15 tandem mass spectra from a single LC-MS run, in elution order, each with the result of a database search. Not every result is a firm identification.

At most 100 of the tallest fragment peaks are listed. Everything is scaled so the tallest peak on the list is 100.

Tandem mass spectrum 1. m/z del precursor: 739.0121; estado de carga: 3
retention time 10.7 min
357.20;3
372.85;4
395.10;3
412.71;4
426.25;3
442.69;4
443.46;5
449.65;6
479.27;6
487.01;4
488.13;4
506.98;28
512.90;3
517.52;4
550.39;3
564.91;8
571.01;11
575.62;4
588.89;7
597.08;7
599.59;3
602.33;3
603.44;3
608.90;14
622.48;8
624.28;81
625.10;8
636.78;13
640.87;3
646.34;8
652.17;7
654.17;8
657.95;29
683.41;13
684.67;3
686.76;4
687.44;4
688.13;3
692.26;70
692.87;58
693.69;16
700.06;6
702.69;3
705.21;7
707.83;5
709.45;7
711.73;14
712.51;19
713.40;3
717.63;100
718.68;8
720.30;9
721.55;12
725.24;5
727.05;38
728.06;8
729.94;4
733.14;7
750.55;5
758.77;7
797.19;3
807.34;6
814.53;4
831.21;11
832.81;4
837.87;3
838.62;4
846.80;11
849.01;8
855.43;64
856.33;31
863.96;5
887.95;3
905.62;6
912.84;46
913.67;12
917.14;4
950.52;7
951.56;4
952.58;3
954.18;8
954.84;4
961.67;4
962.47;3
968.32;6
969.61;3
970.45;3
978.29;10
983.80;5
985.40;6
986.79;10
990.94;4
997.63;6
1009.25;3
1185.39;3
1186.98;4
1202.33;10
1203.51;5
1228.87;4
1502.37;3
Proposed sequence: no confident match

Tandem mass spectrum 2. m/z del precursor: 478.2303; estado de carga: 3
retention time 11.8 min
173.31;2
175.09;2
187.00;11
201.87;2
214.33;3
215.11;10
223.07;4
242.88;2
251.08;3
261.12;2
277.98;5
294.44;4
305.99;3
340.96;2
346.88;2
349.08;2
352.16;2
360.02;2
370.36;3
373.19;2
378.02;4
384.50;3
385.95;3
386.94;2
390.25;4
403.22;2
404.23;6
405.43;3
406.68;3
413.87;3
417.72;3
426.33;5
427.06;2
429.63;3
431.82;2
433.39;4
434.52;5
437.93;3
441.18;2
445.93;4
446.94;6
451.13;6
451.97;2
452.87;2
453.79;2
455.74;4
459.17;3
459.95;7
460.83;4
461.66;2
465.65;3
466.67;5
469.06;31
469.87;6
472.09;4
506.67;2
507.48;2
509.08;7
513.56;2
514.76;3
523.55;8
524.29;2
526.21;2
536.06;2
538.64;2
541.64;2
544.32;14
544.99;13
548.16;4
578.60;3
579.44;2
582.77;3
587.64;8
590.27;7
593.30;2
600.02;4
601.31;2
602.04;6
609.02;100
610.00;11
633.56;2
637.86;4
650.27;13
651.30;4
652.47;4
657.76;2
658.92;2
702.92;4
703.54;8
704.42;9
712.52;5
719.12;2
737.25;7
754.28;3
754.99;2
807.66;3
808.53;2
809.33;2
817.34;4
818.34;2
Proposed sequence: MHSNM(ox)SEVRAVR (0.30); or anything else (0.70)
Identified fragments: y_1 at 175.09 | b_9++ at 544.99 | b_6 at 704.42

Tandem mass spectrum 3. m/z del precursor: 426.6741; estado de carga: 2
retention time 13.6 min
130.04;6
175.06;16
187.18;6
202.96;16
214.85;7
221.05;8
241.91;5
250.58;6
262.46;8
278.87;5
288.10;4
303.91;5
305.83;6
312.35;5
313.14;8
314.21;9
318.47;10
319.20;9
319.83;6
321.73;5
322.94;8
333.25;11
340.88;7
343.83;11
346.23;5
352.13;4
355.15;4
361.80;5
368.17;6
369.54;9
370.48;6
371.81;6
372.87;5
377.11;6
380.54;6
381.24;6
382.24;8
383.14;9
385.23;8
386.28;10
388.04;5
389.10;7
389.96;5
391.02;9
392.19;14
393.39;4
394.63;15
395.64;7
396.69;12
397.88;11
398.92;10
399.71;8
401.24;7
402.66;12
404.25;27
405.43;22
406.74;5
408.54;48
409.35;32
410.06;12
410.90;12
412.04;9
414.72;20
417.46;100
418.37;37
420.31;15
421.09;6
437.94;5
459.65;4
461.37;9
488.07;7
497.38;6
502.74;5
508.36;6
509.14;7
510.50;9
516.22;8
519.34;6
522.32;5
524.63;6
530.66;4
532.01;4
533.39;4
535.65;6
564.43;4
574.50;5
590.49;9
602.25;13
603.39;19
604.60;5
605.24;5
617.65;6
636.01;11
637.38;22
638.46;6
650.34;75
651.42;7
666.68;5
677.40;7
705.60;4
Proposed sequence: unassigned

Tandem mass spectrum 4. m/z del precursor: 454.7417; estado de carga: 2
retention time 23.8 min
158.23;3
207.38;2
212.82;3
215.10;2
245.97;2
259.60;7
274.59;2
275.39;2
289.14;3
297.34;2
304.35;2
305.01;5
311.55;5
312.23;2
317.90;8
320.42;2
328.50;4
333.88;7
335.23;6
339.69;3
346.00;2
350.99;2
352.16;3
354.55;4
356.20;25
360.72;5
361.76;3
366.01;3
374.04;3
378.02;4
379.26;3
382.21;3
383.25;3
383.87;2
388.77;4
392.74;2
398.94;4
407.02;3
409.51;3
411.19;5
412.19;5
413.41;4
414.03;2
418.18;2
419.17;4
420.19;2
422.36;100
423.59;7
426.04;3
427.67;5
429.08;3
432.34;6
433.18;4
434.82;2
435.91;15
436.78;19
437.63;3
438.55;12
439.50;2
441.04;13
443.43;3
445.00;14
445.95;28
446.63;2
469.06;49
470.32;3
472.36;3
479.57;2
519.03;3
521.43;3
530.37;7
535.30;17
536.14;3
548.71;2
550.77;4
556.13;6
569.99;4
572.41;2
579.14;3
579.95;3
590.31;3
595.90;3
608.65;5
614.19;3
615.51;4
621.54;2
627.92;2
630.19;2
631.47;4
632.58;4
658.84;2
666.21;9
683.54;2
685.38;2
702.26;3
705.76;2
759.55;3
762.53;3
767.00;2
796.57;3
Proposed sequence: ELMISSTK (0.60); or anything else (0.40)
Identified fragments: y_3 at 335.23 | b_3-H2O at 356.20 | y_4 at 422.36 | prec-H2O++ at 445.95 | y_5 at 535.30 | y_5 isotope at 536.14 | y_6 at 666.21

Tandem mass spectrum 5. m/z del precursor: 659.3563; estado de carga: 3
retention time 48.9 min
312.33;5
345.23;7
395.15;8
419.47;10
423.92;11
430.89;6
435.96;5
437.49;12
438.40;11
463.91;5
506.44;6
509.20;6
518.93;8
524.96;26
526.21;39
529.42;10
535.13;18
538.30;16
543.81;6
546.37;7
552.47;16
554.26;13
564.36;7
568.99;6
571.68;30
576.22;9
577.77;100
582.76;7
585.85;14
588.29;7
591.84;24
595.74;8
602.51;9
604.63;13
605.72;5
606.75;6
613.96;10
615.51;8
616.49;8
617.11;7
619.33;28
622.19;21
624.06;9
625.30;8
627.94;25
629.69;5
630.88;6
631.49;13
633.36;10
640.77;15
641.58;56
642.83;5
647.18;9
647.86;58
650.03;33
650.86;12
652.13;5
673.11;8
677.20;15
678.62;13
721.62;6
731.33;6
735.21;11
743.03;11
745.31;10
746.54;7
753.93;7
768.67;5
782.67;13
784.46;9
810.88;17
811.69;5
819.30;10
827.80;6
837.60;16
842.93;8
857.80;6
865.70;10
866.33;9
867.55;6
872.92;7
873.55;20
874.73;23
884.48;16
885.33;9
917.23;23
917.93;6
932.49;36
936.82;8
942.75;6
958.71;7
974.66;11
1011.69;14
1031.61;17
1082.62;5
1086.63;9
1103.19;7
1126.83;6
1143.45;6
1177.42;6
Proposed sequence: LDQGGHLTHGSPVNFLRK (0.30); or anything else (0.70)
Identified fragments: y_11+++ at 419.47 | y_7++ at 437.49 | y_4-NH3 at 546.37 | b_11++ at 552.47 | y_10++ at 577.77 | b_13-H2O++ at 641.58 | b_13++ at 650.03 | y_15++ at 810.88 | b_16++ at 837.60 | y_7 at 873.55 | y_16++ at 874.73

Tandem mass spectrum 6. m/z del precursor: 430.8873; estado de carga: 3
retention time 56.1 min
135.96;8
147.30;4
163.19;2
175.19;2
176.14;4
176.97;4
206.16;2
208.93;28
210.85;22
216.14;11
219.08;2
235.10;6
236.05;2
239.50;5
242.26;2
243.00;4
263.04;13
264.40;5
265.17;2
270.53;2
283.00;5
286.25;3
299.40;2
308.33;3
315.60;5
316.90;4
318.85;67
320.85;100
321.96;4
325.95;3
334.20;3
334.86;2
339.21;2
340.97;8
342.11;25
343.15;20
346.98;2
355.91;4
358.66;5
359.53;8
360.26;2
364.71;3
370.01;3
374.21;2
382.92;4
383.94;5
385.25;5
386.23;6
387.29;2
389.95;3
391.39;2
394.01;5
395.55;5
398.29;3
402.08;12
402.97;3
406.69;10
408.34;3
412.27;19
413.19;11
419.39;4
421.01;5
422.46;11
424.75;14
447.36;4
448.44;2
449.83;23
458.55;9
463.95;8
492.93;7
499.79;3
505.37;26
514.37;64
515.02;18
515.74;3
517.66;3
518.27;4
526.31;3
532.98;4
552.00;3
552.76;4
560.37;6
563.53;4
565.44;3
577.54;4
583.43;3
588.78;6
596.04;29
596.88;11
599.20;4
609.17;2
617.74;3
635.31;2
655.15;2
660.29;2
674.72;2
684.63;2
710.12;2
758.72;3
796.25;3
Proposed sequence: none found

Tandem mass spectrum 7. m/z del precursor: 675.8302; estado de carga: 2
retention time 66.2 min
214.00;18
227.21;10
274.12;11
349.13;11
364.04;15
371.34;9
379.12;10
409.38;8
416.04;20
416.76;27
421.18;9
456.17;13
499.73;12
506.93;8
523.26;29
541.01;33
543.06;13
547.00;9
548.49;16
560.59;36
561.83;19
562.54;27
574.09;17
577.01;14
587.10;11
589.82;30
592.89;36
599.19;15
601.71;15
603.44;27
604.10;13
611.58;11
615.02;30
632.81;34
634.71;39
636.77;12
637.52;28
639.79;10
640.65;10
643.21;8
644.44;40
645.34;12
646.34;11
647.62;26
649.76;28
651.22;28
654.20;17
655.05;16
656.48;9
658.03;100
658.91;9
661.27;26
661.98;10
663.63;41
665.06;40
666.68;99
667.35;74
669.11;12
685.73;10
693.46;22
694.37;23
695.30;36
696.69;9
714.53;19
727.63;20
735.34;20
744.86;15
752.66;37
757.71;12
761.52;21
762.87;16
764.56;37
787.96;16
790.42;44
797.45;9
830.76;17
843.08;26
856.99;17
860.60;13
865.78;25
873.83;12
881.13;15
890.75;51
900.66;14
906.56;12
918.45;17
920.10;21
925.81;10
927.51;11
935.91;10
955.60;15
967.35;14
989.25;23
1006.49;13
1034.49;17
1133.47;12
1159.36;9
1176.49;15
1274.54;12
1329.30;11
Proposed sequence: DIQEIDYEAVR (0.70); or anything else (0.30)
Identified fragments: y_2 at 274.12 | b_5 at 599.19 | y_5 at 637.52 | prec-H2O++ at 666.68 | b_6 at 714.53 | y_6 at 752.66 | b_8 at 1006.49 | b_10 at 1176.49

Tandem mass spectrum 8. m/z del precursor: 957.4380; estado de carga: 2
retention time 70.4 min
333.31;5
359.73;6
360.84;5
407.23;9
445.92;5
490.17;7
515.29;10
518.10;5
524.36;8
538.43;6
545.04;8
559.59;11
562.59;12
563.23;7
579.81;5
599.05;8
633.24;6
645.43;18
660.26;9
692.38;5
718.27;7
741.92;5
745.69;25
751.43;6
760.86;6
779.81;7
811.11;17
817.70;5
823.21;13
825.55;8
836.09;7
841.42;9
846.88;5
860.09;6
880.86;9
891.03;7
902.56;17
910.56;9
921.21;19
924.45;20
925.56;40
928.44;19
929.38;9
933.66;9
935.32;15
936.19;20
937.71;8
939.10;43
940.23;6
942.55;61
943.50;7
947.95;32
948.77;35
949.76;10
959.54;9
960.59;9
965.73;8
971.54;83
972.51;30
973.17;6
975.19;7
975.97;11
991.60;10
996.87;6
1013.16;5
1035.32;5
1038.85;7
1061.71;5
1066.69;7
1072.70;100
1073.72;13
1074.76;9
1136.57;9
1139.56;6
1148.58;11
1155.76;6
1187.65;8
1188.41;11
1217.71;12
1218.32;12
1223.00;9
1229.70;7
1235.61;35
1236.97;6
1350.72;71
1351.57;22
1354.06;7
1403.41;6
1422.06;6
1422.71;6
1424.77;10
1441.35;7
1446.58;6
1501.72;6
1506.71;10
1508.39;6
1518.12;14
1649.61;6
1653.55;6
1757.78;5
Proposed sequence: unassigned

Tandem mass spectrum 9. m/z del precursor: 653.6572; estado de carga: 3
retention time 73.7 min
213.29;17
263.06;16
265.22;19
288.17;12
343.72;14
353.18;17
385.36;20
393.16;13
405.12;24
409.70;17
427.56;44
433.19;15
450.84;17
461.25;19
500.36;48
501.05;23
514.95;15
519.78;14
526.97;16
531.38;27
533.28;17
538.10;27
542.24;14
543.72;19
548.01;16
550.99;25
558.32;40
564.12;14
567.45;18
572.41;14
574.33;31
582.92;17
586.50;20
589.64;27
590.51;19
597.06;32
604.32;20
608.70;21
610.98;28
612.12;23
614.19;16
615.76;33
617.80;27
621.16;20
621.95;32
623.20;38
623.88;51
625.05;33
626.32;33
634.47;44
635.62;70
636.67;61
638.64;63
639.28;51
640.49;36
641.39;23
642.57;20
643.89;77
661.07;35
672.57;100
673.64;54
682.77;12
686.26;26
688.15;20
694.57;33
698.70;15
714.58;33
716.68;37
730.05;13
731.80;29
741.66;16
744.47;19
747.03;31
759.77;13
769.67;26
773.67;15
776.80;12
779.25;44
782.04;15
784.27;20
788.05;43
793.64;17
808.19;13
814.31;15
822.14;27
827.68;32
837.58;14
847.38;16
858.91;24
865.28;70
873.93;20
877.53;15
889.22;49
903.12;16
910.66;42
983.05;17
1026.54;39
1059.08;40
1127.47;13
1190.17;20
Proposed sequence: no reliable match

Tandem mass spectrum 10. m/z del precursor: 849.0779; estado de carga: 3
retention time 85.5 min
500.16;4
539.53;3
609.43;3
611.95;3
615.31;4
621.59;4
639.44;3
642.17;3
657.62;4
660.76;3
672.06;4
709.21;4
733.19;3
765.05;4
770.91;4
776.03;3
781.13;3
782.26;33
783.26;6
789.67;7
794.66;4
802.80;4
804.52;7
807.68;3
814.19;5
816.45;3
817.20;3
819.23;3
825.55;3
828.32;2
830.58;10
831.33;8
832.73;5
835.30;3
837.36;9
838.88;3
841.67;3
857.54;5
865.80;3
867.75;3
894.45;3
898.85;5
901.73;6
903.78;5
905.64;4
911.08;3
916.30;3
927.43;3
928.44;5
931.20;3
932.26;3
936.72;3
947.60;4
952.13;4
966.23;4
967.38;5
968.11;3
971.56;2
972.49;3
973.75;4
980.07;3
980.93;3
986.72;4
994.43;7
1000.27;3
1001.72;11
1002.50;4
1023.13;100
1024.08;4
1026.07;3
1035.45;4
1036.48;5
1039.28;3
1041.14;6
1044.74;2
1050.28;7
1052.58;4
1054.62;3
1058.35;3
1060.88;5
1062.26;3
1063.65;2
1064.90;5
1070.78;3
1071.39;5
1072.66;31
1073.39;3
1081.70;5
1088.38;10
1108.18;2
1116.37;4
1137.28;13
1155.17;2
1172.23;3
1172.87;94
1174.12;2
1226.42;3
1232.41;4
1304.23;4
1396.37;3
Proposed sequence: unassigned

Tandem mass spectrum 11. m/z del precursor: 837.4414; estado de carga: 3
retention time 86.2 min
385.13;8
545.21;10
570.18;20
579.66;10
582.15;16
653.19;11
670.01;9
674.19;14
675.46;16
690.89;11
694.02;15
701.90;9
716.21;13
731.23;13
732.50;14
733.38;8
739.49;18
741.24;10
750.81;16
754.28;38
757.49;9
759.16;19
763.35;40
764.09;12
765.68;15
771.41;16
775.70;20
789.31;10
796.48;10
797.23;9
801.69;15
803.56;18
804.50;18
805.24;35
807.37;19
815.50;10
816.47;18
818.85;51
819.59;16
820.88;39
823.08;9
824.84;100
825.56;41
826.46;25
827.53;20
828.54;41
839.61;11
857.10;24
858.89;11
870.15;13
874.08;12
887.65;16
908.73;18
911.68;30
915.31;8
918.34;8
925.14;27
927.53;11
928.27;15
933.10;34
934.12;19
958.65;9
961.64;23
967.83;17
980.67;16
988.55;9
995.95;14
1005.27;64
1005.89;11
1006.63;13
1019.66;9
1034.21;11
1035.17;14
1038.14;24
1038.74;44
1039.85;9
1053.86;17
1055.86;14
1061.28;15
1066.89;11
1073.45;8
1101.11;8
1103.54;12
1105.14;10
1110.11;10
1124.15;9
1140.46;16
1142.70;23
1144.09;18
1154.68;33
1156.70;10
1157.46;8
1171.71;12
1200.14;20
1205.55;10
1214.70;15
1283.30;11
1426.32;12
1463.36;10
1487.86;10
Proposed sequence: no reliable match

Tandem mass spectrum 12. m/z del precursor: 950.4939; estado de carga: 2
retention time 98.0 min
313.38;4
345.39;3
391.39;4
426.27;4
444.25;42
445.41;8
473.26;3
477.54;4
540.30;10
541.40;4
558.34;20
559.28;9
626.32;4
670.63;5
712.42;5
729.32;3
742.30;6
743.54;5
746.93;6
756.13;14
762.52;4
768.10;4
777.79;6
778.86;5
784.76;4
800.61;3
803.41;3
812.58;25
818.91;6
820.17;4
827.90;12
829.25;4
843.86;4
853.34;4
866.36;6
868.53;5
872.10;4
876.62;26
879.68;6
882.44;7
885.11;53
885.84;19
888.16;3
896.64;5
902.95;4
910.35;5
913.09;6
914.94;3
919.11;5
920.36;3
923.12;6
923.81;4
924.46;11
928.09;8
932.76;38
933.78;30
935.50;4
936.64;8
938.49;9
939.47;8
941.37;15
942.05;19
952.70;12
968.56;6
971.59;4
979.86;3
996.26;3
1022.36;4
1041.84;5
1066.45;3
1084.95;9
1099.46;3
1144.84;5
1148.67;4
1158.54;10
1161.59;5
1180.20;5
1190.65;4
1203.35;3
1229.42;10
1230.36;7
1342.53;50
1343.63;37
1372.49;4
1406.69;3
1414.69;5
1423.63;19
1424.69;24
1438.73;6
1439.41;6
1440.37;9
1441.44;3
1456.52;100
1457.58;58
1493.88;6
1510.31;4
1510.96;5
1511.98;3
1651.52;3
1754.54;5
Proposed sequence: no confident match

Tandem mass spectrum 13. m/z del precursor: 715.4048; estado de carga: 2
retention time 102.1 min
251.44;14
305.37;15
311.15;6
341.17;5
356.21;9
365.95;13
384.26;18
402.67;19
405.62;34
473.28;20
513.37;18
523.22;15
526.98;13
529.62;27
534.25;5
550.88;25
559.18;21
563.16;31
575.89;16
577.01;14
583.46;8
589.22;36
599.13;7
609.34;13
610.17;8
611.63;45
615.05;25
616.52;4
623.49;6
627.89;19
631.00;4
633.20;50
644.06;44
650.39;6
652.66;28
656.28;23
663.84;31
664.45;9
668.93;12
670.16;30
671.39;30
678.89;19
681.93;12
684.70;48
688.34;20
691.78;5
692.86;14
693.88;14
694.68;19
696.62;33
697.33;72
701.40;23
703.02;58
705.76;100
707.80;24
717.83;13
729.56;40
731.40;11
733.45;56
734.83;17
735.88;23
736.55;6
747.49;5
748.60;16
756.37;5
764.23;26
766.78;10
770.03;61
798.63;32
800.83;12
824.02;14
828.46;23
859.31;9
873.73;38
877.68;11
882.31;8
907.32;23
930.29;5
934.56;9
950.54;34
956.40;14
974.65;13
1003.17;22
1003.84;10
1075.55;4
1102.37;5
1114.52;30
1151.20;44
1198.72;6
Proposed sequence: unassigned

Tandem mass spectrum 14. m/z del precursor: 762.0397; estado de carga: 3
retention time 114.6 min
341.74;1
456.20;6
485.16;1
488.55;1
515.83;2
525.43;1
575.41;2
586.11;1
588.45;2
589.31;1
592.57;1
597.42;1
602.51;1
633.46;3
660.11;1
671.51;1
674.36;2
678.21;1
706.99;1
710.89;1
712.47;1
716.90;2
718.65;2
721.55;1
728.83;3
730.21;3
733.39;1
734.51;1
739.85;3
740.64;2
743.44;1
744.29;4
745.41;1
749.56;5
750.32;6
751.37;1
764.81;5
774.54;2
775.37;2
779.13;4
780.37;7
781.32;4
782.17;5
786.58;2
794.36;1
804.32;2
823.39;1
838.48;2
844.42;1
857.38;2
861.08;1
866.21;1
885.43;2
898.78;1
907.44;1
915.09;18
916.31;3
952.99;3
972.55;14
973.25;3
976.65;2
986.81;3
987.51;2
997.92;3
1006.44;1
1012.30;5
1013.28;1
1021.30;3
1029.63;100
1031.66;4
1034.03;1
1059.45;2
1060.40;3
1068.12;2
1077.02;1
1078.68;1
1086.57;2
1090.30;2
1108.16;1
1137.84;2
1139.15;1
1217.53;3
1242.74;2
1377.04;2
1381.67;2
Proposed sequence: unknown

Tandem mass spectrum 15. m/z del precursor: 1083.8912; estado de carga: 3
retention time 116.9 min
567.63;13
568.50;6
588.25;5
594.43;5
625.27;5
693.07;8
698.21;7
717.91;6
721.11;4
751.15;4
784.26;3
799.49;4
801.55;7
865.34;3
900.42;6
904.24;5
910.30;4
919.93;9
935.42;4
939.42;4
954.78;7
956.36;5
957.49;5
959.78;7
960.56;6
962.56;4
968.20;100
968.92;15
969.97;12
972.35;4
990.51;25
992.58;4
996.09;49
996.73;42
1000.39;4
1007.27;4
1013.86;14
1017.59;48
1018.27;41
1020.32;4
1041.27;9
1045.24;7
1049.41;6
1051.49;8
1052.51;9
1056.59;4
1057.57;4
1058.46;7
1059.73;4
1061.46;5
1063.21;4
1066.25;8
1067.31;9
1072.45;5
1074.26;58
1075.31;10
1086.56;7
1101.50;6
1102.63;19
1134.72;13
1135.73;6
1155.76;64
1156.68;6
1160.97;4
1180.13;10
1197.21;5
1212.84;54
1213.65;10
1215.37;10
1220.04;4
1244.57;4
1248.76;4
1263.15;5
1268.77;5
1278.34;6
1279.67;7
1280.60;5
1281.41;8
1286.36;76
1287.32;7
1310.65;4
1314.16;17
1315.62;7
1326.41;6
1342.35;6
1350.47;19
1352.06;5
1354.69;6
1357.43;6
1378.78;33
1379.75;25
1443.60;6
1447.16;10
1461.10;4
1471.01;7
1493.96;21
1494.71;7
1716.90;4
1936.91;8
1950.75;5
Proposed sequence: unidentified

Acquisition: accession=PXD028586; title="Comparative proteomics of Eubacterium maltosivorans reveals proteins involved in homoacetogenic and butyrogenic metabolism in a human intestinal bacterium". This sample is of Eubacterium maltosivorans origin. Cells harvested at late exponential phase; in-stage-tip preparation with DTT reduction, acrylamide alkylation, on-tip trypsin digestion on C18 membranes; nanoLC-MS/MS on an LTQ-Orbitrap XL. Recorded for this sample: material: cells; time: late exponential phase. The peptides result from digestion with trypsin. MS/MS fragmentation: CID. Fragment masses are of low resolution, good to about 0.5 m/z.